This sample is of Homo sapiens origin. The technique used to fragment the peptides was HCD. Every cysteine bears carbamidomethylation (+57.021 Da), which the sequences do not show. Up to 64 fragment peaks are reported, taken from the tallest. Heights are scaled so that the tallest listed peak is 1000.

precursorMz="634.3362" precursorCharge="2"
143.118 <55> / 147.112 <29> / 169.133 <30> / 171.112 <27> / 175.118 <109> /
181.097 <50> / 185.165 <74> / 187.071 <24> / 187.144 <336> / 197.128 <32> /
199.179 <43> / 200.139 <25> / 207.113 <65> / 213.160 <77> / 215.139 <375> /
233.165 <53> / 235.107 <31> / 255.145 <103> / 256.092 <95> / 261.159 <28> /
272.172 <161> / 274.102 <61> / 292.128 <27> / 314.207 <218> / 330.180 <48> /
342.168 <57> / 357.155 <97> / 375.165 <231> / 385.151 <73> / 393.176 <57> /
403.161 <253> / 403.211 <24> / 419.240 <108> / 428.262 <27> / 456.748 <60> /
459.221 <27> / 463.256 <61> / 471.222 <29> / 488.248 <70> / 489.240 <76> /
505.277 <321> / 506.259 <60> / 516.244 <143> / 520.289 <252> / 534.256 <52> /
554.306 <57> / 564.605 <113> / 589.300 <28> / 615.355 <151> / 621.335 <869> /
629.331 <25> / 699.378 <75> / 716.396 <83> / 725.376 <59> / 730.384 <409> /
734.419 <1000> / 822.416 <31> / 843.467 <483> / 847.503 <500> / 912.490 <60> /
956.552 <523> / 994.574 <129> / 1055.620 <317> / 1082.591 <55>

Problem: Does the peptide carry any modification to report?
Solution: The answer is no.

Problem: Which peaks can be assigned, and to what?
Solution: 175.118 = y1+; 187.071 = b2+; 187.144 = internal LT-CO; 197.128 = internal LT-H2O; 207.113 = internal SF-CO; 215.139 = internal LT; 233.165 = internal FL-CO; 235.107 = internal SF; 255.145 = y2-NH3+; 256.092 = b3-H2O+; 261.159 = internal FL; 272.172 = y2+; 274.102 = b3+; 292.128 = internal GSF; 403.161 = b4-H2O+; 419.240 = y3+; 463.256 = internal LTTF; 506.259 = a5+; 516.244 = b5-H2O+; 520.289 = y4+; 534.256 = b5+; 621.335 = y5+; 629.331 = b6-H2O+; 730.384 = b7-H2O+; 734.419 = y6+; 847.503 = y7+; 994.574 = y8+

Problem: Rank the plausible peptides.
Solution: EGSFLLTTFPR, probability 99%

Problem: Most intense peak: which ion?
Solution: m/z 734.419 = y6+; the last 6 residues (LTTFPR), charge 1+.

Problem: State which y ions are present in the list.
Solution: y1, y2, y3, y4, y5, y6, y7 and y8.